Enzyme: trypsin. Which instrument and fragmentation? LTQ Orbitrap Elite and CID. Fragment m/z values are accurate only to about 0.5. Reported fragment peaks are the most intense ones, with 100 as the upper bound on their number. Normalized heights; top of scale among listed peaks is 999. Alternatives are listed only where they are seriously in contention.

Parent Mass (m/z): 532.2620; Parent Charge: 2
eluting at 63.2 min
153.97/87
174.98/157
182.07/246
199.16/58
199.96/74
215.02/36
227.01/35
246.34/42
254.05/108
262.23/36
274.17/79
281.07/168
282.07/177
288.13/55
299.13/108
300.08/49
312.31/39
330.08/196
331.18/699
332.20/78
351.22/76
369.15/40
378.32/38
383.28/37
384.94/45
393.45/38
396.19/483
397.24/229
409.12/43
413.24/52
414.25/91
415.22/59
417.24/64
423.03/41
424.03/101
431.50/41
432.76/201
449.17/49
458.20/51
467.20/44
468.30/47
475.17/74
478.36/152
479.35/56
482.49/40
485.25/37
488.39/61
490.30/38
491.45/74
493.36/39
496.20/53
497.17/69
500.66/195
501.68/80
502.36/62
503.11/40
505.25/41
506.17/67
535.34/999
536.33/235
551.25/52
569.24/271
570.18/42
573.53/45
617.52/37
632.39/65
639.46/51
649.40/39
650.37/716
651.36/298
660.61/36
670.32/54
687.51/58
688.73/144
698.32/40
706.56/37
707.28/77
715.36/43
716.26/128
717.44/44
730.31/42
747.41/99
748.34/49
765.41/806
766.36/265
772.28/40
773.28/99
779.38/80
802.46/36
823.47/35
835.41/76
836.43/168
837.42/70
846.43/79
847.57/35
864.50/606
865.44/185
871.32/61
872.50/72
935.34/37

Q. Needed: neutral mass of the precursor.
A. Mass (neutral) 1062.509 Da, computed as (m/z − 1.00728) × 2.

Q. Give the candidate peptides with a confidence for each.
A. QAVDDGFGVR
Reliability: almost certain, 99%

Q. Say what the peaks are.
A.
* 182.07 = b2-H2O
* 274.17 = y2
* 282.07 = b3-NH3
* 299.13 = b3
* 331.18 = y3
* 396.19 = b4-H2O
* 414.25 = b4
* 432.76 = y8 2+
* 478.36 = y4
* 479.35 = y4 isotope
* 535.34 = y5
* 536.33 = y5 isotope
* 569.24 = b6-NH3
* 570.18 = b6-NH3 isotope
* 632.39 = y6-H2O
* 650.37 = y6
* 651.36 = y6 isotope
* 715.36 = b7-H2O
* 716.26 = b7-NH3
* 717.44 = b7-NH3 isotope
* 747.41 = y7-H2O
* 765.41 = y7
* 766.36 = y7 isotope
* 773.28 = b8-NH3
* 846.43 = y8-H2O
* 847.57 = y8-H2O isotope
* 864.50 = y8
* 865.44 = y8 isotope
* 872.50 = b9-NH3

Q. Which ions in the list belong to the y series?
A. y2, y3, y4, y5, y6, y7 and y8.

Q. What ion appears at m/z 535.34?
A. The peak at m/z 535.34 comes from y5, that is, the last 5 residues (GFGVR), charge 1+.